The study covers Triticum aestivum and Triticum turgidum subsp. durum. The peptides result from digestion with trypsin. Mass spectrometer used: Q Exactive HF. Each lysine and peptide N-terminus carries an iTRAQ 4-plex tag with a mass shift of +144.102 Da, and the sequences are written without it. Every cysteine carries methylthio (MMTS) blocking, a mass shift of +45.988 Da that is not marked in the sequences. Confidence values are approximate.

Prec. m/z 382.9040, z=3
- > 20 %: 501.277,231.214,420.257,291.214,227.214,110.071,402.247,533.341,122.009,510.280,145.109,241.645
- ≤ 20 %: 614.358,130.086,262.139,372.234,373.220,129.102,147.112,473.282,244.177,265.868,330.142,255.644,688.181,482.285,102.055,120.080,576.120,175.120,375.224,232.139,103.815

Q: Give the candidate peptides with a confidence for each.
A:
- VQELLEK	probable

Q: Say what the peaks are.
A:
m/z 102.055: imm E
m/z 145.109: intact tag
m/z 244.177: b1
m/z 291.214: y1
m/z 372.234: b2
m/z 402.247: y2-H2O
m/z 420.257: y2
m/z 473.282: a3
m/z 501.277: b3
m/z 533.341: y3
m/z 614.358: b4

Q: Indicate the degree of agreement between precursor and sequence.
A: The error is +0.2 ppm, given a calculated m/z of 382.9039.